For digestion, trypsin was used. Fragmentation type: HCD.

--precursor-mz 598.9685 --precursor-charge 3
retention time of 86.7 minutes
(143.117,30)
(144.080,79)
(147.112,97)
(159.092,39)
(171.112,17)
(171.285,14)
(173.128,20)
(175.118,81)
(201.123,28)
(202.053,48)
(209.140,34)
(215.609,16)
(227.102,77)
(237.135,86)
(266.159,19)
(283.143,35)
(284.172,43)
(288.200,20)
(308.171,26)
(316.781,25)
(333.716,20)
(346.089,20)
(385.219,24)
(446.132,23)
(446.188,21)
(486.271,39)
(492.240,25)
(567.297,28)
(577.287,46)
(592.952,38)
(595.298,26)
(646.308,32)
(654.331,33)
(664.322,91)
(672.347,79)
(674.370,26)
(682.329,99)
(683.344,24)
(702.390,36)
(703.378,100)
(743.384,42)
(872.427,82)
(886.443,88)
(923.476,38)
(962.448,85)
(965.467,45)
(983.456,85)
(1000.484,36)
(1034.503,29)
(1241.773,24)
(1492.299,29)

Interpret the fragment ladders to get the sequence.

A neutral mass of 1793.884 Da follows from the precursor at m/z 598.9685 with charge 3+.

y series, C-terminal residue first, counted from water plus a proton (19.018):
y1 147.112: +128.094 = K
y2 284.172: +137.060 = H
y3 385.219: +101.047 = T
y4 486.271: +101.052 = T
y5 672.347: +186.076 = W
y6 743.384: +71.037 = A
y7 872.427: +129.043 = E
y8 1000.484: +128.057 = Q
From: last y ion; to: whole peptide (MH+); difference: 794.41 = residues not identified by this step

Beginning at a proton (1.007), read the b ions from the N-terminus:
b2 237.135: +236.128 = a gap (could be H + V, in either order)
b3 308.171: +71.036 = A
b5 595.298: +287.127 = a gap (could be M + R, or T + W, in either order)
b6 682.329: +87.031 = S
b8 923.476: +241.147 = a gap (could be L/I + Q, in either order)

Across the two ladders, b 682.329 to the complement of y 1000.484: 113.09 = L/I

Together the steps give <gap 236.128>A<gap 287.127>SLQEAWTTHK, with each open stretch written as its mass. Mass does not tell L from I, so L stands for either.

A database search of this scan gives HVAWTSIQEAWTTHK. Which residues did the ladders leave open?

236.128 Da is HV, whose residues add up to 236.127.
287.127 Da is WT, whose residues add up to 287.127.
Calculated mass 1793.885 Da; observed 1793.884 Da.

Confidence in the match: 0.99
Ion assignments:
ion	m/z
internal VA-CO	143.117
y1	147.112
imm. W	159.092
internal VA	171.112
internal SI-CO	173.128
internal SI	201.123
a2	209.140
b2	237.135
y2-H2O	266.159
y2	284.172
b3	308.171
y3	385.219
y4	486.271
b5-H2O	577.287
b5	595.298
y5-H2O	654.331
b6-H2O	664.322
y5	672.347
b6	682.329
y6	743.384
y7	872.427
b8	923.476
y8-NH3	983.456
y8	1000.484
b9-H2O	1034.503